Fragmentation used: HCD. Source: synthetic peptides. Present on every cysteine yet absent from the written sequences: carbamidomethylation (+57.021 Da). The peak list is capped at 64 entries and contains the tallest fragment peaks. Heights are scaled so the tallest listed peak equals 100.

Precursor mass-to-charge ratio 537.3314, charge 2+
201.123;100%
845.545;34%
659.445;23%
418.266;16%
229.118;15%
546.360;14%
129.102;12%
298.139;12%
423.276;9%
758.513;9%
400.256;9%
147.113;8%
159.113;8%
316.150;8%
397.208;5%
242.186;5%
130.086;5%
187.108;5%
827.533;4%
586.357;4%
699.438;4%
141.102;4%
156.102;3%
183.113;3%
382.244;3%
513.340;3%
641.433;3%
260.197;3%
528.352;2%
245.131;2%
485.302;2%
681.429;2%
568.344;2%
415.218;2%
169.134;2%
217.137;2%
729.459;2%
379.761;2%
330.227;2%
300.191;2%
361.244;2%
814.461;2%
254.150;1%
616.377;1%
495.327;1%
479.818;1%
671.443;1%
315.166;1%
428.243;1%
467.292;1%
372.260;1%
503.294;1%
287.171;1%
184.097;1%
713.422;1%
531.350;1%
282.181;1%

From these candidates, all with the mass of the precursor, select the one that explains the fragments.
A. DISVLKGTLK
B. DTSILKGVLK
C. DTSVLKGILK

Best fit: A
Matching b and y ions: 17 for A, 4 for B and 4 for C.

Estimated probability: 0.99
Peak labels: y1-H2O 129.102, y1-NH3 130.086, y1 147.113, SV-CO internal 159.113, SV internal 187.108, a2 201.123, b2 229.118, y2-H2O 242.186, y2 260.197, ISV-H2O internal 282.181, KGT internal 287.171, b3-H2O 298.139, ISV internal 300.191, b3 316.150, y6++ 330.227, y3 361.244, y7++ 379.761, b4-H2O 397.208, y4-H2O 400.256, b4 415.218, y4 418.266, y8++ 423.276, y9++ 479.818, y5-H2O 528.352, y5 546.360, y6-H2O 641.433, y6 659.445, b7 713.422, y7 758.513, b8 814.461, y8-H2O 827.533, y8 845.545